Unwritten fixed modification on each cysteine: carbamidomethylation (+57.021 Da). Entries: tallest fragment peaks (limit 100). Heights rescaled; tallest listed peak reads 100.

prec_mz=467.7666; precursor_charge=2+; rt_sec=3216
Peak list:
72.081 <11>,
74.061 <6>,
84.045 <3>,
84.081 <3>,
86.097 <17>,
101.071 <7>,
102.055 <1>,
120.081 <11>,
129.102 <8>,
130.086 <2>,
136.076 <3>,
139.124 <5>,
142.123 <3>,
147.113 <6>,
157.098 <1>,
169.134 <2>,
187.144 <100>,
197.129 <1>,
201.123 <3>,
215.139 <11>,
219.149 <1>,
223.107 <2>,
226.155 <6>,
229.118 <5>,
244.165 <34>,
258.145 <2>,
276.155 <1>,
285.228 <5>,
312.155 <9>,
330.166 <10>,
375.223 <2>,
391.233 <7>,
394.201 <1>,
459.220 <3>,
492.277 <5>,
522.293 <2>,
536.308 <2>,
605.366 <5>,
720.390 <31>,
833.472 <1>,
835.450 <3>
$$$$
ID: TIDLTFPK (confidence 99%)
Modified residues: none
Elemental formula: C44H71N9O13
Explained intensity: 82%
Bonds covered: 7 of 7
Species: Sordaria macrospora
Peak labels: 74.061 a1; 84.081 imm. K-NH3; 86.097 imm. L/I; 120.081 imm. F; 129.102 y1-H2O; 130.086 y1-NH3; 147.113 y1; 187.144 a2; 197.129 b2-H2O; 201.123 ID-CO internal; 215.139 b2; 226.155 y2-H2O; 229.118 ID internal; 244.165 y2; 312.155 b3-H2O; 330.166 b3; 391.233 y3; 492.277 y4; 605.366 y5; 720.390 y6; 833.472 y7

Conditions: The sample comes from Sordaria macrospora. Proteolytic enzyme: trypsin.